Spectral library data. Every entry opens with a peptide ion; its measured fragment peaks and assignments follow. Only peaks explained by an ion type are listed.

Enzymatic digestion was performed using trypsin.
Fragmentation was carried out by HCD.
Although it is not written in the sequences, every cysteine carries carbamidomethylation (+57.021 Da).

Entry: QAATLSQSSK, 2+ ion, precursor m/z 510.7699
(536.27 100) y5
(501.76 74) p-H2O^2
(649.35 66) y6
(821.43 56) y8
(750.40 48) y7
(321.18 28) y3
(355.16 25) b4-NH3
(182.09 20) b2-H2O
(254.11 14) b3-NH3
(234.14 14) y2
(892.47 13) y9
(147.11 13) y1
(631.34 11) y6-H2O
(172.11 11) a2
(187.14 9) internal TL-CO
(200.10 8) b2
(183.07 7) b2-NH3
(253.13 6) b3-H2O
(216.10 6) internal SQ
(215.14 5) internal TL
ID confidence: firm